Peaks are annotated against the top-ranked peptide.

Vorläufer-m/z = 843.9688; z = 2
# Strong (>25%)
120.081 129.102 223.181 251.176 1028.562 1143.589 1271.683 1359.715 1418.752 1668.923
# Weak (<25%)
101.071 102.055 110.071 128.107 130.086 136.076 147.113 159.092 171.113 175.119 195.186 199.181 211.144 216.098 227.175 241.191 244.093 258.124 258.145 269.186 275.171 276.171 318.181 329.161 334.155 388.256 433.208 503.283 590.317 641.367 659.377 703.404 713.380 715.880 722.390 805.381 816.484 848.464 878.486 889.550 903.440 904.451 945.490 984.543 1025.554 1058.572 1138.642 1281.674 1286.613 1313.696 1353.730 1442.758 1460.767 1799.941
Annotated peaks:
y1 +K 147.11
y2 +Q 275.17
y3 +L 388.26
y4 +D 503.28
y5 +S 590.32
y6 +L 703.40
y7 +I 816.48
y9 +PD 1028.56
y10 +D 1143.59
y11 +K 1271.68
y12 +F 1418.75
b2 +[+42.0106]-LL 269.19
b5 +FKD 659.38
b8 +PDI 984.54
y1-H2O 129.10
y1-NH3 130.09
y2-NH3 258.15
b2-H2O 251.18
b5-H2O 641.37
b11-H2O 1281.67
a1 128.11
a2 241.19
int IL-CO 199.18
int IL 227.18
int FK 276.17
immonium Q 101.07
immonium F 120.08
Call: [+42.0106]-LLFKDPDILSDLQK (prob. 0.80)

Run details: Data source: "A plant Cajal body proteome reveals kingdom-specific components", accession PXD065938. Biological source: Nicotiana benthamiana. Sample details: material: leaf nuclear fractions and isolated Cajal bodies; extract: fluorescence-activated sorted nuclei and particles, crosslink reversed; method: label-free, Orbitrap Exploris 480, top20 HCD; pooled peak list. Proteins were cut into peptides with trypsin. Multiply charged fragments may be listed at their singly charged m/z, since the data were charge-deconvoluted.